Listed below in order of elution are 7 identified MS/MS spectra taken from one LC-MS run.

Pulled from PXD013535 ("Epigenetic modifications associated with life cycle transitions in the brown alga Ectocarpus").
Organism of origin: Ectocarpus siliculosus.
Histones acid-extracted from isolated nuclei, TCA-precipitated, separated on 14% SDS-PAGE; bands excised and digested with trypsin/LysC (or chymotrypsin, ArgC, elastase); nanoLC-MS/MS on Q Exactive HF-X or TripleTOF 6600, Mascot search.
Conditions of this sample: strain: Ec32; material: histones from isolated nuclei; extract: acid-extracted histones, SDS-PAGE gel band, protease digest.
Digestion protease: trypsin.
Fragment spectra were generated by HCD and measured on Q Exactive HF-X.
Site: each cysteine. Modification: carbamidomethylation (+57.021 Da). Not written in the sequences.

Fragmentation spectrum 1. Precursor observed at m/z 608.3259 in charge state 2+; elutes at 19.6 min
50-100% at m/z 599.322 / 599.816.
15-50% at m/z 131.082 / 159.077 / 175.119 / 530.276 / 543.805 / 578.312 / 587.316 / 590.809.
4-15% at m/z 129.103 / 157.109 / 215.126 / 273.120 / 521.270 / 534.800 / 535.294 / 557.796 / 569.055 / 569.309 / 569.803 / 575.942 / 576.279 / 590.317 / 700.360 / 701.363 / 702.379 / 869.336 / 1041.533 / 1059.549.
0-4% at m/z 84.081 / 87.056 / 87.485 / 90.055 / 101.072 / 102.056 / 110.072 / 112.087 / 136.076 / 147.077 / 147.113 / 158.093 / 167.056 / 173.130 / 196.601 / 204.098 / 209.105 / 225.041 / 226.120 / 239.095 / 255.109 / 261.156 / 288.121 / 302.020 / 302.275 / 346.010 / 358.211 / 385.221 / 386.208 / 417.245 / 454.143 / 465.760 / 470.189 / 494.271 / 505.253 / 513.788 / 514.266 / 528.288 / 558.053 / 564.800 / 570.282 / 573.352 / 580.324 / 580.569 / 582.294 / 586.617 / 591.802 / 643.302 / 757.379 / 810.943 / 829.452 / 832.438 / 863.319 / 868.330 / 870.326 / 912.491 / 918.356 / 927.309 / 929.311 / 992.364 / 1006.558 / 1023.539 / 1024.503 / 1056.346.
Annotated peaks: y1+ +R 175.119, y3+ +LE 417.245, y4+ +R 573.352, y7++ +REE 494.271, y8++ +V 543.805, b3+ +EVR 385.221, b4+ +E 514.266, b5+ +E 643.302, b7+ +RL 912.491, b8+ +E 1041.533, b8++ 521.270, y1-H2O+ 157.109, y1-NH3+ 158.093, y8-H2O++ 534.800, y8-NH3++ 535.294, b8-NH3+ 1024.503, a1+ 102.056, precursor-H2O++ 599.322, precursor-NH3++ 599.816, R-NH3 immonium 112.087
Match: EVREERLER, 0.99

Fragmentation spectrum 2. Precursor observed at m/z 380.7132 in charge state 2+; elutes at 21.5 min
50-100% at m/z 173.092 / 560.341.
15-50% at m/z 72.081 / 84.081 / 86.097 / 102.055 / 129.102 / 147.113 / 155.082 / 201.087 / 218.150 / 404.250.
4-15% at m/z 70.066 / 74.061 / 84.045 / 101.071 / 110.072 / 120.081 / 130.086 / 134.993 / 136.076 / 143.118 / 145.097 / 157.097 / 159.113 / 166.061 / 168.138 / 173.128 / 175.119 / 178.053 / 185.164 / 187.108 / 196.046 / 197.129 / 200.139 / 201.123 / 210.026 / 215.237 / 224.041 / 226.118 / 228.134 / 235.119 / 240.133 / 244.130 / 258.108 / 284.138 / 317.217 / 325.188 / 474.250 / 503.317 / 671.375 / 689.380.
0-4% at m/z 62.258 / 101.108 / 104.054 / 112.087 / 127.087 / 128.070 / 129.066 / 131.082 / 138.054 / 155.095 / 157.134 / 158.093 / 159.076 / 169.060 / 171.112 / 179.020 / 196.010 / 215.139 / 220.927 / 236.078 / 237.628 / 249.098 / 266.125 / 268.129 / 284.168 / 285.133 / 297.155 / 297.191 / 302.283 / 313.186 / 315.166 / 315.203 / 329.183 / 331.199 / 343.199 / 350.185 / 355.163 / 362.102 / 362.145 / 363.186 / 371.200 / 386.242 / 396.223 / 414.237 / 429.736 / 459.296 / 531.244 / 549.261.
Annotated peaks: y1+ +K 147.113, y2+ +A 218.150, y3+ +V 317.217, y4+ +S 404.250, y5+ +V 503.317, y6+ +G 560.341, y7+ +E 689.380, b2+ +AE 201.087, b3+ +G 258.108, y1-H2O+ 129.102, y1-NH3+ 130.086, y2-H2O+ 200.139, y2-NH3+ 201.123, y4-H2O+ 386.242, y7-H2O+ 671.375, a2+ 173.092, int. GVS-H2O 226.118, int. GVS 244.130, int. GVSV 343.199, V immonium 72.081, E-H2O immonium 84.045, K-NH3 immonium 84.081, K immonium 101.108, E immonium 102.055
Match: AEGVSVAK, 0.99

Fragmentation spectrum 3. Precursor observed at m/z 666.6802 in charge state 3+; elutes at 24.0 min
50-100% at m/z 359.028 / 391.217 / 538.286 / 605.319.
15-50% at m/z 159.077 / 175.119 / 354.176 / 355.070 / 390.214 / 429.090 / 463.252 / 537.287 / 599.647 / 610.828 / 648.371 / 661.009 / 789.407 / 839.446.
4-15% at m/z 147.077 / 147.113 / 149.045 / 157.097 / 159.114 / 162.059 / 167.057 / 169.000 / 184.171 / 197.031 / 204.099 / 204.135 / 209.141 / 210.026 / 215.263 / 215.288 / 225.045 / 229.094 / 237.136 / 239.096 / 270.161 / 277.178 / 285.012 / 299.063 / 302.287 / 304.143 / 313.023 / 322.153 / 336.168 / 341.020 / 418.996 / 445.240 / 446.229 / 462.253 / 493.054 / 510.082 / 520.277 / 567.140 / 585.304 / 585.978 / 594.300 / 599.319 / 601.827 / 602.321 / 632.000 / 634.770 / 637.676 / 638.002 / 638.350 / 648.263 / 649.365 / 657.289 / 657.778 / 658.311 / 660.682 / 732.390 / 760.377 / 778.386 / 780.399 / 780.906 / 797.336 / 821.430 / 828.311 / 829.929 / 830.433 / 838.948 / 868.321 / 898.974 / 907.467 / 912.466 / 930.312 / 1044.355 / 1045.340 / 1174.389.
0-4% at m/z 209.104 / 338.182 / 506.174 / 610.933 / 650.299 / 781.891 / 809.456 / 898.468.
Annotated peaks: y1+ +R 175.119, y9++ 610.828, y11++ +KD 732.390, y12++ +N 789.407, y13++ +V 838.948, y14++ +H 907.467, y14+++ 605.319, b3+ +SPH 322.153, b7+ 778.386, b15++ 912.466, y9-H2O++ 601.827, y9-NH3++ 602.321, y12-H2O++ 780.399, y12-NH3++ 780.906, y13-H2O++ 829.929, y13-NH3++ 830.433, y14-H2O++ 898.468, y14-NH3++ 898.974, b3-H2O+ 304.143, b7-H2O+ 760.377, a2+ 157.097, precursor-H2O+++ 660.682, precursor-NH3+++ 661.009, y13++ isotope 839.446
Match: SPHVNKDSREQFEIRR, 0.90

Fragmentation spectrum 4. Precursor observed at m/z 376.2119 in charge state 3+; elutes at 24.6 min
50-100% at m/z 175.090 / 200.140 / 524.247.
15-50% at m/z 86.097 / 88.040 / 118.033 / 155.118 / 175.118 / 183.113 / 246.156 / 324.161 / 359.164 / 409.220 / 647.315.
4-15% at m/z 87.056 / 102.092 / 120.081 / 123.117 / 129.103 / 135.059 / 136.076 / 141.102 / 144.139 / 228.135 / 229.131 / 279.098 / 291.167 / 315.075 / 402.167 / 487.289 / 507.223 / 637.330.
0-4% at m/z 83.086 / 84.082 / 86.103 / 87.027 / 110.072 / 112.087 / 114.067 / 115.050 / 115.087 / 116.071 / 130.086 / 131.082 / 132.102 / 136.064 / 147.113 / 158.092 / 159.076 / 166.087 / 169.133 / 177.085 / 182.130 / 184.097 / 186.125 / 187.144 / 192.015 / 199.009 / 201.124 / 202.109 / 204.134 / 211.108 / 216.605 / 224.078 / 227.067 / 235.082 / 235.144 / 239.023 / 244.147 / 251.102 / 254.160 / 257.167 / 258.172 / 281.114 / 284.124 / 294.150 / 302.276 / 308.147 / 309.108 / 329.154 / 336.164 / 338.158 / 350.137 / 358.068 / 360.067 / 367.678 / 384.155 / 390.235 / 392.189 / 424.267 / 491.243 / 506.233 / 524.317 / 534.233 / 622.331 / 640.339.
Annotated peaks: y1+ +K 147.113, y2+ +G 204.134, y3+ +S 291.167, y4+ +V 390.235, y5+ +P 487.289, y5++ 244.147, b2+ +RP 254.160, b4+ +LG 424.267, b6+ +TD 640.339, y1-H2O+ 129.103, y1-NH3+ 130.086, y2-H2O+ 186.125, y5-H2O++ 235.144, b3-H2O++ 175.118, b6-H2O+ 622.331, K-NH3 immonium 84.082, L/I immonium 86.097, D immonium 88.040, R-NH3 immonium 112.087
Match: RPLGTDPVSGK, 0.90

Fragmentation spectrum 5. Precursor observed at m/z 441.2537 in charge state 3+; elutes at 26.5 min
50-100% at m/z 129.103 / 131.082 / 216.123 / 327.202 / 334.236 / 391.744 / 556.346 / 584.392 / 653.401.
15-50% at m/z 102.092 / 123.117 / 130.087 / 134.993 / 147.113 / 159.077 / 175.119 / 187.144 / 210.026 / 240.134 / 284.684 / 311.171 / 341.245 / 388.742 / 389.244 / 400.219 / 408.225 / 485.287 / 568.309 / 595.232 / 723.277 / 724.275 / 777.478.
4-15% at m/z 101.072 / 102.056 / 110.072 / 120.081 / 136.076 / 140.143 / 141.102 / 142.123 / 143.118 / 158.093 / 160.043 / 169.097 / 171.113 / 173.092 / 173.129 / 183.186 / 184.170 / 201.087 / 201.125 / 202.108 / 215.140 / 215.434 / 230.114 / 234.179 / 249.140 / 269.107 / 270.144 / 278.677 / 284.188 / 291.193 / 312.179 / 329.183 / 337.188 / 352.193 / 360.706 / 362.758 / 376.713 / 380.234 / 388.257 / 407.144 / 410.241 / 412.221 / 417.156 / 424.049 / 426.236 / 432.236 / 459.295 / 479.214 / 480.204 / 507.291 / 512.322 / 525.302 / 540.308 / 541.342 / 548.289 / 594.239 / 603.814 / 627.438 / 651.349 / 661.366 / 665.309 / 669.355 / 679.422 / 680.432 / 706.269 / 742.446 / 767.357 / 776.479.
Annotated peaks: y1+ +K 147.113, y4+ +AAV 388.257, y5+ +A 459.295, y6+ +P 556.346, y6++ 278.677, y7+ +P 653.401, y7++ 327.202, b3+ +KEA 329.183, b4+ +A 400.219, b5++ +P 249.140, b6+ +A 568.309, b7+ +T 669.355, b9++ +PP 432.236, y1-H2O+ 129.103, y1-NH3+ 130.087, b2-H2O+ 240.134, b3-H2O+ 311.171, b7-H2O+ 651.349, int. PAT 270.144, int. PPAA 337.188, int. PPAAA 408.225, int. PAAAV 410.241, int. PPAAAV 507.291, E immonium 102.056
Match: KEAAPATPPAAAVK, 0.99

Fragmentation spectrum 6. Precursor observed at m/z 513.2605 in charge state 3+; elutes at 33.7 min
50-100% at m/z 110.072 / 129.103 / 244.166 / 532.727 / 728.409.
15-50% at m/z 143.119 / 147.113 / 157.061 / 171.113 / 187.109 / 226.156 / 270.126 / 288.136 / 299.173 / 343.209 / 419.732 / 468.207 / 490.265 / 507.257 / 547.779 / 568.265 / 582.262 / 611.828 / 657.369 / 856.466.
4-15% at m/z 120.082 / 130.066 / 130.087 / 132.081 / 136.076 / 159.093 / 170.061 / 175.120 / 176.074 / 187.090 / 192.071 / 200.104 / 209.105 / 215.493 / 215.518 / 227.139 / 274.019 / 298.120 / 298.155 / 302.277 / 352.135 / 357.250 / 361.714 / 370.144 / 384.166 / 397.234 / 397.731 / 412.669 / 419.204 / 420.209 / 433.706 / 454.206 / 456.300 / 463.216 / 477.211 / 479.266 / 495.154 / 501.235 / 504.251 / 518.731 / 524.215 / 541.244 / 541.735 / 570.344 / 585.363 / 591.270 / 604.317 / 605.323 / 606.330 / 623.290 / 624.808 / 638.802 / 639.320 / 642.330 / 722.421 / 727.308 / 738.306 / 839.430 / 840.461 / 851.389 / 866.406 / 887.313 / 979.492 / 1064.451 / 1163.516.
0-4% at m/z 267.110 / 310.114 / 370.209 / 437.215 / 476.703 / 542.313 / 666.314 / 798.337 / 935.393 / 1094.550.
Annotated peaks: y1+ +K 147.113, y2+ +P 244.166, y3+ +L 357.250, y5+ +EV 585.363, y6+ +H 722.421, y6++ 361.714, y7++ +A 397.234, y9++ +GE 490.265, y10+ +D 1094.550, y10++ 547.779, y11++ +K 611.828, b8++ 477.211, b9++ +E 541.735, b10++ +V 591.270, y1-H2O+ 129.103, y1-NH3+ 130.087, y2-H2O+ 226.156, y2-NH3+ 227.139, b2-H2O+ 298.120, b4-H2O+ 541.244, b6-H2O+ 727.308, b7-H2O+ 798.337, b8-H2O++ 468.207, b9-H2O+ 1064.451, b9-H2O++ 532.727, b10-H2O+ 1163.516, b10-H2O++ 582.262, b11-H2O++ 638.802, a2+ 288.136, precursor-H2O+++ 507.257, int. AH 209.105, int. HE 267.110, int. AHEV 437.215, int. HEVL 479.266, H immonium 110.072, W immonium 159.093
Match: EWKDGEAHEVLPK, 0.99

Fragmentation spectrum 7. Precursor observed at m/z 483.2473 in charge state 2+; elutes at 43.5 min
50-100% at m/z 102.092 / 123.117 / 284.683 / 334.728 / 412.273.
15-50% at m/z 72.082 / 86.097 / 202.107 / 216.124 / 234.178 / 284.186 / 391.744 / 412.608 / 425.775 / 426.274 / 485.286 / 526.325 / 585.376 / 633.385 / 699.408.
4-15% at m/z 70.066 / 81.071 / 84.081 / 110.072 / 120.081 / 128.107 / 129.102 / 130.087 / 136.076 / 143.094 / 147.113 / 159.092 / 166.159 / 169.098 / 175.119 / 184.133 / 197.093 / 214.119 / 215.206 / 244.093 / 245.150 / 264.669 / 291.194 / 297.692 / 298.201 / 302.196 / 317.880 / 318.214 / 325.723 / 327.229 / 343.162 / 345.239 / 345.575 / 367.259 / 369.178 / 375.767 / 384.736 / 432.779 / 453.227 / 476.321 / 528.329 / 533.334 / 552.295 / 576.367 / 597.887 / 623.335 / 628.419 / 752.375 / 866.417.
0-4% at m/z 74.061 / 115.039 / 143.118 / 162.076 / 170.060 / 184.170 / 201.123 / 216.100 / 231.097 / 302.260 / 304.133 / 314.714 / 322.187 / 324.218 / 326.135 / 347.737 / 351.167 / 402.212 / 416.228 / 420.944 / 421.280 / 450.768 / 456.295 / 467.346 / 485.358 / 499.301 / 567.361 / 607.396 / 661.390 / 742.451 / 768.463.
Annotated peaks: y1+ +R 175.119, y2+ +F 322.187, y3+ +M 453.227, y4+ +V 552.295, y5+ +A 623.335, y6+ +E 752.375, y7+ +N 866.417, b2+ +VN 214.119, b3+ +E 343.162, b2-NH3+ 197.093, b3-NH3+ 326.135, V immonium 72.082, F immonium 120.081
Match: VNEAVMFR, 0.90